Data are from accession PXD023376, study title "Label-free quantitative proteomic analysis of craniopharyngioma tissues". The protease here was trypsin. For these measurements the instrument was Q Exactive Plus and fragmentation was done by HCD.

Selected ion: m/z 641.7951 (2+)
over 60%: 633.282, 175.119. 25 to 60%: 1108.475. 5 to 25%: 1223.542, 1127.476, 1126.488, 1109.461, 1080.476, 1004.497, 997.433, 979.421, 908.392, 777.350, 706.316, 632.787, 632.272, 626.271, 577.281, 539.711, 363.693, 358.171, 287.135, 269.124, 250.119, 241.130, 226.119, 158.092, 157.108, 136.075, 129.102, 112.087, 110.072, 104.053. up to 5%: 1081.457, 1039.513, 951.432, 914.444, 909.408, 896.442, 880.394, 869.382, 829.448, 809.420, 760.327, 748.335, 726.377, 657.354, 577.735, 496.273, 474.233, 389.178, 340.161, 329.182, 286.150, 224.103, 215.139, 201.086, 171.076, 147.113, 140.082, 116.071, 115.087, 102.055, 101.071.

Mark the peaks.
Imm-Q (101.071), Imm-E (102.055), Imm-M (104.053), Imm-R-NH3 (112.087), Imm-Y (136.075), y1-H2O+ (157.108), y1-NH3+ (158.092), y1+ (175.119), int EA (201.086), b2-NH3+ (269.124), b2+ (286.150), y2-NH3+ (287.135), y3-NH3+ (358.171), b6++ (389.178), b4+ (577.281), p-H2O++ (632.787), p-NH3++ (633.282), b5+ (706.316), b6-NH3+ (760.327), b6+ (777.350), y7+ (869.382), a7+ (880.394), b7+ (908.392), a8+ (951.432), b8+ (979.421), y8+ (997.433), a9+ (1080.476), b9+ (1108.475), y9-NH3+ (1109.461), y9+ (1126.488)

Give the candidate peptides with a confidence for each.
REQYEAMAER (near certain)

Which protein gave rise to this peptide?
Keratin, type I cytoskeletal 13 (KRT13, P13646), residues 278 to 287.

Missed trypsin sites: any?
1, located after R1.